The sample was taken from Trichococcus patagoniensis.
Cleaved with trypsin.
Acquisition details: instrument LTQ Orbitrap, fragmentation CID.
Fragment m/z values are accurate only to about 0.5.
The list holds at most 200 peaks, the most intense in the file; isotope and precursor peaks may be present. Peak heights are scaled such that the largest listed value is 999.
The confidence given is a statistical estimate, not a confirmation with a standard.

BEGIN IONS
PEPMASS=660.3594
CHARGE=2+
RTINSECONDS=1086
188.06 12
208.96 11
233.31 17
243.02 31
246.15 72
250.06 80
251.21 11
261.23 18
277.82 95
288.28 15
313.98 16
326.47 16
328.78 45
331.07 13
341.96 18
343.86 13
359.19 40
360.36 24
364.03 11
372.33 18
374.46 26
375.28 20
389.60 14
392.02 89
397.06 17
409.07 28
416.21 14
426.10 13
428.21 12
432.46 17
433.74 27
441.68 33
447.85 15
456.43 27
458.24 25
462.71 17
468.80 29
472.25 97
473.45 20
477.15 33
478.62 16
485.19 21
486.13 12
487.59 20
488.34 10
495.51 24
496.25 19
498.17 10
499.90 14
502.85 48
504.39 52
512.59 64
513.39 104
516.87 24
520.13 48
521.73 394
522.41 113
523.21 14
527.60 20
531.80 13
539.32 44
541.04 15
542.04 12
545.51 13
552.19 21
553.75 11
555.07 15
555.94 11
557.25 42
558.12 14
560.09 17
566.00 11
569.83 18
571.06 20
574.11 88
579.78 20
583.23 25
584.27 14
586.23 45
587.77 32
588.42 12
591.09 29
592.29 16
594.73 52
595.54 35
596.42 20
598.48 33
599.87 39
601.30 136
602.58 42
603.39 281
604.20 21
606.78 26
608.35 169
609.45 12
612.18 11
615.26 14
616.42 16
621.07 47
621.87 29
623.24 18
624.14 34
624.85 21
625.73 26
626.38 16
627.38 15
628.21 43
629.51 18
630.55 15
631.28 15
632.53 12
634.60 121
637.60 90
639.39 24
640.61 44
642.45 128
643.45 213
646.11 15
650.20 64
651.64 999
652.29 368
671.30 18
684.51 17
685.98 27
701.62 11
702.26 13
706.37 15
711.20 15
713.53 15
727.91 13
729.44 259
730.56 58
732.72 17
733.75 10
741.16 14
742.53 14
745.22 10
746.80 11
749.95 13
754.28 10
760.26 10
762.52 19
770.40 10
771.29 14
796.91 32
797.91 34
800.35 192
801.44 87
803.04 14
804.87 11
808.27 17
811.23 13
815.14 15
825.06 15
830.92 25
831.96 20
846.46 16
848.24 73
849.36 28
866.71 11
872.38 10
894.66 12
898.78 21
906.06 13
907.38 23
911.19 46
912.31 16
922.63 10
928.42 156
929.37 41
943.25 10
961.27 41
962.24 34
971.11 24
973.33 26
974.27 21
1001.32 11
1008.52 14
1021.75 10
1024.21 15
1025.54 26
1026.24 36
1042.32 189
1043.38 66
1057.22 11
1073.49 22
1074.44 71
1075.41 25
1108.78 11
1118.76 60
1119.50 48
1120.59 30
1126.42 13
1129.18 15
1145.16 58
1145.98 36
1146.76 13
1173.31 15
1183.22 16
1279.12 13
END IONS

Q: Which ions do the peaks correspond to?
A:
m/z 246.15: y2 +AR
m/z 359.19: y3 +I
m/z 472.25: y4 +I
m/z 601.30: y5 +E
m/z 729.44: y6 +K
m/z 800.35: y7 +A
m/z 928.42: y8 +Q
m/z 1042.32: y9 +N
m/z 521.73: y9^2+
m/z 603.39: y10^2+ +Y
m/z 277.82: b2 +NY
m/z 392.02: b3 +N
m/z 520.13: b4 +Q
m/z 591.09: b5 +A
m/z 848.24: b7 +KE
m/z 961.27: b8 +I
m/z 1074.44: b9 +I
m/z 583.23: y5-H2O
m/z 1025.54: y9-NH3
m/z 574.11: b5-NH3
m/z 250.06: a2
m/z 651.64: p-H2O^2+
m/z 652.29: p-NH3^2+
m/z 473.45: y4 iso1
m/z 730.56: y6 iso1
m/z 801.44: y7 iso1
m/z 849.36: b7 iso1
m/z 929.37: y8 iso1
m/z 1043.38: y9 iso1
m/z 1075.41: b9 iso1

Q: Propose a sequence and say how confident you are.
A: NYNQAKEIIAR, 0.99

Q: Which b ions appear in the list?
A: b2, b3, b4, b5, b7, b8 and b9.

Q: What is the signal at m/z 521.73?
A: m/z 521.73 is due to y9^2+, that is, the last 9 residues (NQAKEIIAR), charge 2+.

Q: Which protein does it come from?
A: NADPH-dependent 2,4-dienoyl-CoA reductase/sulfur reductase-like enzyme (C8U37_10186, A0A2T5IR02), residues 133 to 143.

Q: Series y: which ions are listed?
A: y2, y3, y4, y5, y6, y7, y8, y9 and y10.